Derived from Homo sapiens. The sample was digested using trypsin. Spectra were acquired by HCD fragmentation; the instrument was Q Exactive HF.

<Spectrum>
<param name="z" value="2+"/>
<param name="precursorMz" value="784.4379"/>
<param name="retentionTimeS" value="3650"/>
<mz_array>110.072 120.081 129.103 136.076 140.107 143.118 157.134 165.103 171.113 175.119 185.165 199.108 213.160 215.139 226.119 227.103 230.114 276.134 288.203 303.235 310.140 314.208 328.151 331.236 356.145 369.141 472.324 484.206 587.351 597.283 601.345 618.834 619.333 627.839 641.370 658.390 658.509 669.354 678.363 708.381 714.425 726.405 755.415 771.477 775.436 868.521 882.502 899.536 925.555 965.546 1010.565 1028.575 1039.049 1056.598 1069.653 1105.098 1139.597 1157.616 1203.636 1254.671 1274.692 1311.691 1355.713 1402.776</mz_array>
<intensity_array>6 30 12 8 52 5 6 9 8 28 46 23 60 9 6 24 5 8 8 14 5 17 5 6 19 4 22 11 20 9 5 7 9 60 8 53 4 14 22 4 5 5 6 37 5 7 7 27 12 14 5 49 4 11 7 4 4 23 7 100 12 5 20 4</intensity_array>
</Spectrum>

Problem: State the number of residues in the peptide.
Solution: Residues: 13.

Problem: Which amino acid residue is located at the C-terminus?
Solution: Residue: arginine (R).

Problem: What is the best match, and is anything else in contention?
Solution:
- VLTPEEQLADK(prop)LR	90%

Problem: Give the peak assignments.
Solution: [(171.113, "internal TP-CO"), (175.119, "y1"), (185.165, "a2"), (199.108, "internal TP"), (213.160, "b2"), (215.139, "internal LT"), (227.103, "internal PE"), (288.203, "y2"), (310.140, "internal TPE-H2O"), (314.208, "b3"), (328.151, "internal TPE"), (356.145, "internal PEE"), (472.324, "y3"), (484.206, "internal PEEQ"), (587.351, "y4"), (618.834, "y10-H2O 2+"), (619.333, "y10-H2O 2+ 13C"), (627.839, "y10 2+"), (658.390, "y5"), (678.363, "y11 2+"), (771.477, "y6"), (775.436, "prec-H2O 2+"), (882.502, "y7-NH3"), (899.536, "y7"), (1010.565, "y8-H2O"), (1028.575, "y8"), (1139.597, "y9-H2O"), (1157.616, "y9"), (1254.671, "y10"), (1355.713, "y11")]

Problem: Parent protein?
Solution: Eukaryotic translation initiation factor 3 subunit J (EIF3J, O75822), residues 107 to 119.

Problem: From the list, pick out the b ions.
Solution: b2 and b3.

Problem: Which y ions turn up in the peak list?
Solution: y1, y2, y3, y4, y5, y6, y7, y8, y9, y10 and y11.

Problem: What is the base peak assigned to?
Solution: m/z 1254.671 is assigned as y10, that is, the last 10 residues (PEEQLADKLR), charge 1+.